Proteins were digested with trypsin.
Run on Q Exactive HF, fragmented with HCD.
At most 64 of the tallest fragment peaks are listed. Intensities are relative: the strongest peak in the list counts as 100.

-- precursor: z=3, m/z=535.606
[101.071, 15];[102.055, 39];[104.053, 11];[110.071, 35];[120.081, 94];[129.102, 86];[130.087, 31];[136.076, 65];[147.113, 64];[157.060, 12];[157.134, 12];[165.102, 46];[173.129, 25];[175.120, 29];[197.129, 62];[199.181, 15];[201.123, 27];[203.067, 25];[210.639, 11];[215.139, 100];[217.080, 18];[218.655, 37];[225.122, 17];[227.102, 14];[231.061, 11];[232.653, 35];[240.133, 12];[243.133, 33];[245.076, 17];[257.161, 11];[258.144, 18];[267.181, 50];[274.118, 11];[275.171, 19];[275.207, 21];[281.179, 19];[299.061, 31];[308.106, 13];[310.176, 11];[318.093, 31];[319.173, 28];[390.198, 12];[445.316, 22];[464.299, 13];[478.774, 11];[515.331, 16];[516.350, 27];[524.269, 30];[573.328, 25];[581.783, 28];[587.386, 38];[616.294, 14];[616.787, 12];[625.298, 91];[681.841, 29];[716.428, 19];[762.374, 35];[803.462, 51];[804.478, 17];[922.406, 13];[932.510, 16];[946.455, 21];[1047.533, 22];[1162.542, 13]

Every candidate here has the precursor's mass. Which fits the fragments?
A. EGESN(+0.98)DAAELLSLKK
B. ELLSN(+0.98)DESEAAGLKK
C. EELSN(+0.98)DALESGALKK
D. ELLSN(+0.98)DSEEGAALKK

The answer is ELLSN(+0.98)DESEAAGLKK, option B.

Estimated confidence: confident
What each peak is: a2 215.139, y12^2+ 625.298, y1-H2O 129.102, y1 147.113, y8 803.462, a1 102.055, y6 587.386, b2 243.133, y1-NH3 130.087, int. SN(+0.98)D 318.093, y10^2+ 524.269, y13^2+ 681.841, y11^2+ 581.783, y5 516.350, y4 445.316, y10 1047.533, y2 275.207, y7 716.428, b2-H2O 225.122, y9 932.510, y12-H2O^2+ 616.294, y12-NH3^2+ 616.787